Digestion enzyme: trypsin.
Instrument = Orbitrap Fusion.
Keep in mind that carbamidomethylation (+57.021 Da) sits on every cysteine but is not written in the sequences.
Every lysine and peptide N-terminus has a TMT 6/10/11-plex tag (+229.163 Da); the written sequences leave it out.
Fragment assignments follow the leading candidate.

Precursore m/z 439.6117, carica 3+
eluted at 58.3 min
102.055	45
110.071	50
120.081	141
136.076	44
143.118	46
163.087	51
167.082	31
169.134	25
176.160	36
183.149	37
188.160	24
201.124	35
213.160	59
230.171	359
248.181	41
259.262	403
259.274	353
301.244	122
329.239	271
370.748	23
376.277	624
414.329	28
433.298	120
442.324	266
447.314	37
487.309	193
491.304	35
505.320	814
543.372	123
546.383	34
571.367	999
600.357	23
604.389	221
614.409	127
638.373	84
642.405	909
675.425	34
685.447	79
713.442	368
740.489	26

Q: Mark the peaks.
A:
376.277 → y1
505.320 → y2
604.389 → y3
675.425 → y4
329.239 → b1
442.324 → b2
571.367 → b3
642.405 → b4
713.442 → b5
487.309 → y2-H2O
301.244 → a1
414.329 → a2
543.372 → a3
614.409 → a4
685.447 → a5
102.055 → E immonium
230.171 → whole tag

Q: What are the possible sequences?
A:
1. VLEAAVEK | almost certain